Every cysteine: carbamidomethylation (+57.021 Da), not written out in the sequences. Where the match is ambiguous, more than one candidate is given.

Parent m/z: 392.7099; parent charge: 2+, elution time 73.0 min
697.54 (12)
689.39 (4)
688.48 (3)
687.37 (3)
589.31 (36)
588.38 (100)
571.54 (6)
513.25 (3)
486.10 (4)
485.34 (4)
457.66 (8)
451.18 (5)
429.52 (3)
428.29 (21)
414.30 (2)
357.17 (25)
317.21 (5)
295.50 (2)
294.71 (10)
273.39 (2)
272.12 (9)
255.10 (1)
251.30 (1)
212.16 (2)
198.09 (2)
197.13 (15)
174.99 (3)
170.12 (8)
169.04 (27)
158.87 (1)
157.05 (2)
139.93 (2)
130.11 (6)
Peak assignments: 588.38 y5, 589.31 y5+i, 169.04 a2, 357.17 b3, 428.29 y4, 197.13 b2, 294.71 y5²⁺, 272.12 y2, 485.34 a5, 174.99 y1, 513.25 b5, 687.37 y6, 414.30 b4, 255.10 y2-NH3
Possible peptides:
1. PVCGVPR, very strong, 99%
Modifications: only the fixed ones
Chemical formula: C33H57N11O9S
Intensity explained: 77%
Bonds covered: 6 of 6
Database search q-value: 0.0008
Organism: Homo sapiens
Observed mass: 783.405 Da
Cleavage: one end was not made by the enzyme
Stretches of unproven order: none

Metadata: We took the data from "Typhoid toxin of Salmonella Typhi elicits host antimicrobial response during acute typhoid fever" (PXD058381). Species: Homo sapiens. Sample details: material: blood plasma, immunodepleted of 14 abundant proteins. Digestion of the proteins employed trypsin. Recorded with CID fragmentation (instrument: LTQ Orbitrap Elite). Fragments were measured at unit resolution, so match them within 0.5 m/z.